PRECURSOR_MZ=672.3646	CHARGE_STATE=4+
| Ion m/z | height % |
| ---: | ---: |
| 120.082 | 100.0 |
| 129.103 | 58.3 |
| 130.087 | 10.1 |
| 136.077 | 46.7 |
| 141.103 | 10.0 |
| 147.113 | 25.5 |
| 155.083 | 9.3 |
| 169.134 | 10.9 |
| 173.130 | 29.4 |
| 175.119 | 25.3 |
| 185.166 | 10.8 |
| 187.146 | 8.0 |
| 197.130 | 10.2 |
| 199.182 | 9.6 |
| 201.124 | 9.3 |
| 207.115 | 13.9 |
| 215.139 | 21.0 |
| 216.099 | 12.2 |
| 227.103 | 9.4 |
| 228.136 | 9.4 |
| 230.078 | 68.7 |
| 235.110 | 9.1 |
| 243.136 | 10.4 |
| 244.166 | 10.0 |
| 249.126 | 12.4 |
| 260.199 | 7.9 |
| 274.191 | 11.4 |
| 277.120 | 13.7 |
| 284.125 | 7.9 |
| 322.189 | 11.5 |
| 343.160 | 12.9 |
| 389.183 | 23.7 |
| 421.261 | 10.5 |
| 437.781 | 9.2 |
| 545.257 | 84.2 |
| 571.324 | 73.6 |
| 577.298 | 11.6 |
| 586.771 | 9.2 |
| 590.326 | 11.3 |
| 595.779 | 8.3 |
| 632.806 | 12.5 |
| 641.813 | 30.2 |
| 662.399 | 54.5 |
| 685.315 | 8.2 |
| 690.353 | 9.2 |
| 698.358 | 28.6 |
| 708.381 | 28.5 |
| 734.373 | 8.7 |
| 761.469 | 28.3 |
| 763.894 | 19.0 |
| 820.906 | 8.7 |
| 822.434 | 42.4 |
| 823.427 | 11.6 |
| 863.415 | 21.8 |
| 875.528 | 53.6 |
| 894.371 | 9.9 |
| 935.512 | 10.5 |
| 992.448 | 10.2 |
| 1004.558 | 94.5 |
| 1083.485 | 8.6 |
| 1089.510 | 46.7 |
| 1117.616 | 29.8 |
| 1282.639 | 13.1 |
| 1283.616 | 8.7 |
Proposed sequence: SIHKPVIVATNMLESMINHPTPTR
P(correct): 98%
Modifications: none
Explained intensity: 27%
Bonds covered: 12 of 23
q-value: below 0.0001
Source protein: Plastidial pyruvate kinase 3, chloroplastic (PKP3, Q93Z53)
Residues: 363-386
Taxon: Arabidopsis thaliana
Order not fixed by the main ion series: S1-I2, H3-V6, I7-V8, A9-T10, N11-M12, S15-M16, P20-T23
Ion assignments:
173.13	a2
175.12	y1
201.12	b2
437.78	b8 2+
571.32	y5
577.30	y10 2+
632.81	y11-H2O 2+
641.81	y11 2+
662.40	b6
698.36	y12 2+
708.38	y6
820.91	y14 2+
822.43	y7
935.51	y8
1282.64	y11

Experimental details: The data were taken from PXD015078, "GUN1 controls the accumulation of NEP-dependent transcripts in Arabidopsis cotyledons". Material from Arabidopsis thaliana was analysed. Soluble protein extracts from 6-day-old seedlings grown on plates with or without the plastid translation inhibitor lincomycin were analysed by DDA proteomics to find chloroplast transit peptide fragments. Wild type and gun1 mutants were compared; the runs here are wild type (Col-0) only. Proteins were digested with trypsin. Recorded on Q Exactive.